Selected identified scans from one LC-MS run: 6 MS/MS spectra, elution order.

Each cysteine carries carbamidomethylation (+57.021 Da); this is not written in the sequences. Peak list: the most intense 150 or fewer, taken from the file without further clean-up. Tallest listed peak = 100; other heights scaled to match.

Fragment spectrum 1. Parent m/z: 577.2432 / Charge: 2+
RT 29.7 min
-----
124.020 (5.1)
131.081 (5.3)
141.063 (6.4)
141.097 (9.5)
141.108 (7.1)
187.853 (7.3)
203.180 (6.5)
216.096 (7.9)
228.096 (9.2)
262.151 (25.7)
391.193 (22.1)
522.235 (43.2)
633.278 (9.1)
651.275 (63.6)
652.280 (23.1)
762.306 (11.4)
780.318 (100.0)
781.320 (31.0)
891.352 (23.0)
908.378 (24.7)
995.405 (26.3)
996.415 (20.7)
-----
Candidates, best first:
- GTSQEEMESR (99%)
Annotation:
- y2, 262.151
- y3, 391.193
- y4, 522.235
- y5, 651.275
- y6, 780.318
- y7, 908.378
- y8, 995.405
- y6-H2O, 762.306
- y7-NH3, 891.352
- b2-H2O, 141.063
- b3-H2O, 228.096
- a2, 131.081
- internal-SQ, 216.096
- y5 isotope, 652.280
- y6 isotope, 781.320
- y8 isotope, 996.415

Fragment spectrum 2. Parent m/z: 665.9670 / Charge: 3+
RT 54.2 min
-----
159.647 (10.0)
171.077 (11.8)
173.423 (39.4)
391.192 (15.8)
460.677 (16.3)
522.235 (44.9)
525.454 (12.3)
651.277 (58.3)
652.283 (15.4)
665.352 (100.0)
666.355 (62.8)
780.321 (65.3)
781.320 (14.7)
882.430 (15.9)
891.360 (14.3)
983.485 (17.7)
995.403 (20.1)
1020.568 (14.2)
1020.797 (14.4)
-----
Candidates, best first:
- ESLLRDEGTSQEEMESR (90%)
Annotation:
- y3, 391.192
- y4, 522.235
- y5, 651.277
- y6, 780.321
- y8, 995.403
- y7-NH3, 891.360
- b8-H2O, 882.430
- b9-H2O, 983.485
- y5 isotope, 652.283
- y6 isotope, 781.320

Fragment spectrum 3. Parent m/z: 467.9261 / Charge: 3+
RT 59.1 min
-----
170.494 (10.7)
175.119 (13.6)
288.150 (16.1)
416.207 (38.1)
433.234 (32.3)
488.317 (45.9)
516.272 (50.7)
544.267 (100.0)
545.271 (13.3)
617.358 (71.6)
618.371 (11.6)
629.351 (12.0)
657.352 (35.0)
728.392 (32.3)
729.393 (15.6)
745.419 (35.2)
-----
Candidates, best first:
- RMQQLQESLLR (99%)
Annotation:
- y1, 175.119
- y4, 488.317
- y5, 617.358
- y6, 745.419
- b2, 288.150
- b3, 416.207
- b4, 544.267
- b5, 657.352
- y6-NH3, 728.392
- a4, 516.272
- a5, 629.351
- b4 isotope, 545.271
- y6-NH3 isotope, 729.393

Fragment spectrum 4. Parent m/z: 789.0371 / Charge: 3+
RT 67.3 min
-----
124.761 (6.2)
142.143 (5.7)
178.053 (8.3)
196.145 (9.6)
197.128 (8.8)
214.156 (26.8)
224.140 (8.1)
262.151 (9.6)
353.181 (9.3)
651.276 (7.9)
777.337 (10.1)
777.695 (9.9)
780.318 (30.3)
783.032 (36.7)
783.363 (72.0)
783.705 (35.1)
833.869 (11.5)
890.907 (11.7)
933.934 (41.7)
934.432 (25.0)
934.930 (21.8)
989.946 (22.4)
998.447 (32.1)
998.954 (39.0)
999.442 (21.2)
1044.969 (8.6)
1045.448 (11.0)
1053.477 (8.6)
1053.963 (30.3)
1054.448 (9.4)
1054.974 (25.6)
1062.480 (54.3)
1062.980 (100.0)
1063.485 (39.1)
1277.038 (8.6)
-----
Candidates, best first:
- QLQESLLRDEGTSQEEMESR (90%)
Annotation:
- y2, 262.151
- y5, 651.276
- y6, 780.318
- y14 2+, 833.869
- y16 2+, 933.934
- y17 2+, 998.447
- y18 2+, 1062.480
- y18-H2O 2+, 1053.477
- y18-NH3 2+, 1053.963
- b2-H2O, 224.140
- b3-NH3, 353.181
- a2, 214.156
- precursor-H2O 3+, 783.032
- precursor-NH3 3+, 783.363
- precursor-NH3 3+ isotope, 783.705
- y16 2+ isotope, 934.432
- y16 2+ 2nd isotope, 934.930
- y17 2+ isotope, 998.954
- y18 2+ isotope, 1062.980
- y18 2+ 2nd isotope, 1063.485

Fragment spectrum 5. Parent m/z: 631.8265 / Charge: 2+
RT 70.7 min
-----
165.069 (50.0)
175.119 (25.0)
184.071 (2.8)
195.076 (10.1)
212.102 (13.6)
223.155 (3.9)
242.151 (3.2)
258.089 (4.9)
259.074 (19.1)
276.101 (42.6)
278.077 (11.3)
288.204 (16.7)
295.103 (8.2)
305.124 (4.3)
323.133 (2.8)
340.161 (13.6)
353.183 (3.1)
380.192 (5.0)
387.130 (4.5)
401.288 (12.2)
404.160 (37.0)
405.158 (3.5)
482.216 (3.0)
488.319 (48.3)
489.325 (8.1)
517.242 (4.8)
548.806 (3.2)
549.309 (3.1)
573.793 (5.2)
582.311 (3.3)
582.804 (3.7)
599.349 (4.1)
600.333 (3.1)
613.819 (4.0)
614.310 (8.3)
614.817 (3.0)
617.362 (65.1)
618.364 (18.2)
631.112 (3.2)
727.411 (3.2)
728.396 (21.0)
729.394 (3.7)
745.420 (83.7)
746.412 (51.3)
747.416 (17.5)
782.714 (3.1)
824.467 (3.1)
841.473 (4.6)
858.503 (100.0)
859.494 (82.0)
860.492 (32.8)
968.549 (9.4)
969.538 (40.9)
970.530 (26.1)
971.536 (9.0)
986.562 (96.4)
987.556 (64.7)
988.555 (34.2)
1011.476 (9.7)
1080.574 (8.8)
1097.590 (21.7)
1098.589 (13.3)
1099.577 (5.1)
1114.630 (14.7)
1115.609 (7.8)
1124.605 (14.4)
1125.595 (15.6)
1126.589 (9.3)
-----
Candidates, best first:
- M(+15.99)QQLQESLLR picked at isotope +1 (90%)
Annotation:
- y1, 175.119
- y2, 288.204
- y3, 401.288
- y4, 488.319
- y5, 617.362
- y6, 745.420
- y7, 858.503
- y8, 986.562
- y9, 1114.630
- b2, 276.101
- b3, 404.160
- b4, 517.242
- y5-H2O, 599.349
- y5-NH3, 600.333
- y6-H2O, 727.411
- y6-NH3, 728.396
- y7-NH3, 841.473
- y8-H2O, 968.549
- y8-NH3, 969.538
- y9-NH3, 1097.590
- y9-H2O 2+, 548.806
- b2-CH4SO, 212.102
- b2-H2O, 258.089
- b2-NH3, 259.074
- b3-CH4SO, 340.161
- b3-NH3, 387.130
- internal-QL, 242.151
- y4 isotope, 489.325
- y9-H2O 2+ isotope, 549.309
- y5 isotope, 618.364
- y6-NH3 isotope, 729.394
- y9-NH3 isotope, 1098.589

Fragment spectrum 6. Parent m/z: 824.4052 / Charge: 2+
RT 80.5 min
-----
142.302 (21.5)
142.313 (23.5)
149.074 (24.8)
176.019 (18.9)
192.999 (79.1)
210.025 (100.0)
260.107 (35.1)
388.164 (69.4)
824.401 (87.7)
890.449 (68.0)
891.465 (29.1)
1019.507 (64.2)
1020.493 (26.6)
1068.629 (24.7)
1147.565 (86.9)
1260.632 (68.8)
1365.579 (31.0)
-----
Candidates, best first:
- MQQLQESLLRDEGT (90%)
Annotation:
- y8, 890.449
- y9, 1019.507
- y10, 1147.565
- y11, 1260.632
- b2, 260.107
- b3, 388.164
- precursor 2+, 824.401

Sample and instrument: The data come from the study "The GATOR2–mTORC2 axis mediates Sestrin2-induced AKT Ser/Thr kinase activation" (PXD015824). The sample was obtained from Homo sapiens. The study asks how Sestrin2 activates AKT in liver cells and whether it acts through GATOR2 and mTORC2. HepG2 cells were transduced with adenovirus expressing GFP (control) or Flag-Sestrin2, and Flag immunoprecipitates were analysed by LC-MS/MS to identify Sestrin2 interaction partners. The sample: strain: HepG2; material: cell lysate; extract: anti-Flag pull-down; time: 24 h after adenovirus. Enzymatic digestion was performed using trypsin. Fragmentation by HCD; spectra measured on Orbitrap Fusion.